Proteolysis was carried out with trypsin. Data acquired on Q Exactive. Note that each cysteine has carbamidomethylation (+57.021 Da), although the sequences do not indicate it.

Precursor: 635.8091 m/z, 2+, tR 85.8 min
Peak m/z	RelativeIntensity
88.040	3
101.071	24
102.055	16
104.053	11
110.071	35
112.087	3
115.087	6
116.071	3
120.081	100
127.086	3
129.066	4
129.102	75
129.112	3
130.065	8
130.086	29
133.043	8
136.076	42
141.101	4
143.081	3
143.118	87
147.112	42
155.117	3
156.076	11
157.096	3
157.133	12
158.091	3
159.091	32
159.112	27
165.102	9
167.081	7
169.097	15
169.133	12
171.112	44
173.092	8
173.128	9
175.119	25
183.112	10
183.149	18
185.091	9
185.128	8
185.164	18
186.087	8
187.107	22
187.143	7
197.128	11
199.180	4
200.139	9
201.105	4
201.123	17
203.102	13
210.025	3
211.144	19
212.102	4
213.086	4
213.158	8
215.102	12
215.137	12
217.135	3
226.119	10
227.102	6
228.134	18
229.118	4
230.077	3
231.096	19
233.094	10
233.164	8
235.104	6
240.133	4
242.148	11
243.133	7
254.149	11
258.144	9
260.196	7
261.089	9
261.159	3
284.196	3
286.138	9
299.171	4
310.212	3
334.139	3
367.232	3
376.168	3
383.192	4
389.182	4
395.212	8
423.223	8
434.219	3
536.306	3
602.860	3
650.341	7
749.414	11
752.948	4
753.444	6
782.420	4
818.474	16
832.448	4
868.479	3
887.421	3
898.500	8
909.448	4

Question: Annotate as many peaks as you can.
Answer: 147.11 -> y1 +K, 423.22 -> y3 +FE, 536.31 -> y4 +L, 749.41 -> y6 +VN, 909.45 -> y7 +C, 215.10 -> b2 +VD, 129.10 -> y1-H2O, 130.09 -> y1-NH3, 258.14 -> y2-H2O, 187.11 -> a2, 88.04 -> Imm-D, 102.06 -> Imm-E, 120.08 -> Imm-F, 133.04 -> Imm-C(cam)

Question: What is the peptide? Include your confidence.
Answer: {"VDFCVNLFEK": "99%"}

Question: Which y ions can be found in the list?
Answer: y1, y3, y4, y6 and y7.